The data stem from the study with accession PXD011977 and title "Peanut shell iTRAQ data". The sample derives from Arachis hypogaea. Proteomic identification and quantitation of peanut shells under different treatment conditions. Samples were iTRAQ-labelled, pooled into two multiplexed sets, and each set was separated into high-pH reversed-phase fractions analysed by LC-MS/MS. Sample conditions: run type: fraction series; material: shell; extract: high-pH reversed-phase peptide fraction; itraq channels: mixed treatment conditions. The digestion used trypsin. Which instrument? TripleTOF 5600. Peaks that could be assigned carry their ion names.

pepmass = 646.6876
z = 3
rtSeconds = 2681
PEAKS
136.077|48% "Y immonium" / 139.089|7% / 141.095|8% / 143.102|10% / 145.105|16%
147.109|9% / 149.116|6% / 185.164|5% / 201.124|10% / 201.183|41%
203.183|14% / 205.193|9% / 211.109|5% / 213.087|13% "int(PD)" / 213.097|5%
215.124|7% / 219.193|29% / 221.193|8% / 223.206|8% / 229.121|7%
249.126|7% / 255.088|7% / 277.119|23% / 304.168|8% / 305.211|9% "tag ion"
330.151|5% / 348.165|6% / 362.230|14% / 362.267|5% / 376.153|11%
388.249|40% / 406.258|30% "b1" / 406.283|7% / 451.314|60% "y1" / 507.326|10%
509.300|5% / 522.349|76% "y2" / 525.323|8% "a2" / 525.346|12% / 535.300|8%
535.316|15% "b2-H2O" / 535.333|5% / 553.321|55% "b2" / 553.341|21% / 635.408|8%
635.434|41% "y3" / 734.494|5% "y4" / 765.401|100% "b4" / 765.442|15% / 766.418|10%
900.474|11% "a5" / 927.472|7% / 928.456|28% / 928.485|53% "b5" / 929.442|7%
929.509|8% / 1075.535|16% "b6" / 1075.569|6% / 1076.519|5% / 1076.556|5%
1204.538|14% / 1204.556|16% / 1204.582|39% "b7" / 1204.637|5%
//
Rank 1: (+304.21)-TFPDYFEVLAK(+304.21)
Assignment confidence: almost certain
Modified residues: an iTRAQ 8-plex tag on the N-terminus and an iTRAQ 8-plex tag on K11
Bond coverage: 9 of 10
Residues the ladder does not order: P3-D4